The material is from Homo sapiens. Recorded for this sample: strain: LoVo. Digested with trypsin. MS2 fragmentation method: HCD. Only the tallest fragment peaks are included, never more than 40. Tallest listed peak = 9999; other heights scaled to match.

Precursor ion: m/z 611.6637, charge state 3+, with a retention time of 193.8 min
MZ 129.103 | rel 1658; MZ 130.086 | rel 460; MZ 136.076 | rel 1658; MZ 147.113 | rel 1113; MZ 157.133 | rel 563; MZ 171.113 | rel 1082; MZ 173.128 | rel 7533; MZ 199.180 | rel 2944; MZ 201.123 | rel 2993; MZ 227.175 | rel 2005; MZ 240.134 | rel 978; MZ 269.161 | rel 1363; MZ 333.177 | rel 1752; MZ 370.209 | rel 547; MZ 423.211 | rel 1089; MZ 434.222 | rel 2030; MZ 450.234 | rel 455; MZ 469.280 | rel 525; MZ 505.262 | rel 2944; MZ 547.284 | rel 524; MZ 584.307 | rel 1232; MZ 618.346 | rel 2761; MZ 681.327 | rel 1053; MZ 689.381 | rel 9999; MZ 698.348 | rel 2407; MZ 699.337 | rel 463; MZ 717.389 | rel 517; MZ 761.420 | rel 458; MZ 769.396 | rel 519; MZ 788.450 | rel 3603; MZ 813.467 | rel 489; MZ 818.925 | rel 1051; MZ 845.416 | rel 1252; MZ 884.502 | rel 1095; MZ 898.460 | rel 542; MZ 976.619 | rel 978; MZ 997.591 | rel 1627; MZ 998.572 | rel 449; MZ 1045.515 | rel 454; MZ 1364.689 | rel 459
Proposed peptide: [Carbamyl]-TVPKTVDNFVALATGEK (confidence 0.98)
PTMs: carbamylation on the N-terminus | Chemical formula: C81H133N21O27 | Monoisotopic mass: 1831.9680 Da | Error: +0.7 ppm | Matched intensity: 61% | Source protein: Peptidyl-prolyl cis-trans isomerase B (PPIB, P23284) | Neutral mass: 1831.969 Da | Residues whose order the peaks leave open: T1-K4, T5-N8, G15-E16
Annotated peaks:
y_1-H2O+	129.103
y_1-NH3+	130.086
y_1+	147.113
int VA	171.113
int TV-CO	173.128
int TV	201.123
y_3+	333.177
y_4+	434.222
b_4+	469.280
y_5+	505.262
y_6+	618.346
y_7+	689.381
y_8+	788.450
b_8+	898.460
b_9+	1045.515
y_13+	1364.689